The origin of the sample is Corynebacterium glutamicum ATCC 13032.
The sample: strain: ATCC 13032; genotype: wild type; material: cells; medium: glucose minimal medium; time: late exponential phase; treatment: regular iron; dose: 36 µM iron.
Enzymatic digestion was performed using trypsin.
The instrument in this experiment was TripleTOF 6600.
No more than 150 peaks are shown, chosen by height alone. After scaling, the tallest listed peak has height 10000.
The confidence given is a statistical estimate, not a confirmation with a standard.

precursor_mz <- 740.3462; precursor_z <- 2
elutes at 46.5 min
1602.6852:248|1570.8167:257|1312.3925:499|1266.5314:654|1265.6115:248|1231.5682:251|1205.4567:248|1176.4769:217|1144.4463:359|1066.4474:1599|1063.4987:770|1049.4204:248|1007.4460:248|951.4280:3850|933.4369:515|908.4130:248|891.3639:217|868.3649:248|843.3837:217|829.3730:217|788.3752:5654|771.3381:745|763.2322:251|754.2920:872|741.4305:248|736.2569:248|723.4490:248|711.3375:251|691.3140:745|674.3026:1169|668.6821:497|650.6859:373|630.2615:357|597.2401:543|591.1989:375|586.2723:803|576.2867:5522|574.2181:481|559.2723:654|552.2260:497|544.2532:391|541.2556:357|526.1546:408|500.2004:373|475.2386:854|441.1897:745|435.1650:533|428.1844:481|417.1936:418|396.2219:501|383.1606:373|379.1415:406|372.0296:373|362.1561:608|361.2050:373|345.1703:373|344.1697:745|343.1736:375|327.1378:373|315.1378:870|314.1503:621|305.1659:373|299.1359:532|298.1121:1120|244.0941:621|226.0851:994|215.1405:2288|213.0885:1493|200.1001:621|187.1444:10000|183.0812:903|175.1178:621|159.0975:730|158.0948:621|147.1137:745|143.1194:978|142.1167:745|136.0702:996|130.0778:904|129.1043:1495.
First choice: TIAQDYPDTNWR
Conf.: 0.99
Other candidates: none found
PTMs: none
Error: -0.8 ppm
Share of listed intensity explained: 53%
Bond coverage: 8 of 11
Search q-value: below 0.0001
Order not fixed by the main ion series: T1-I2, A3-Q4, N10-W11
Marked peaks: 158.0948 y1-NH3, 175.1178 y1, 187.1444 a2, 200.1001 int(AQ), 215.1405 b2, 244.0941 int(QD), 344.1697 y2-NH3, 345.1703 y2-NH3 isotope, 396.2219 b4-H2O, 475.2386 y3, 576.2867 y4, 674.3026 b6-H2O, 691.3140 y5, 771.3381 y6-NH3, 788.3752 y6, 951.4280 y7, 1049.4204 y8-NH3, 1066.4474 y8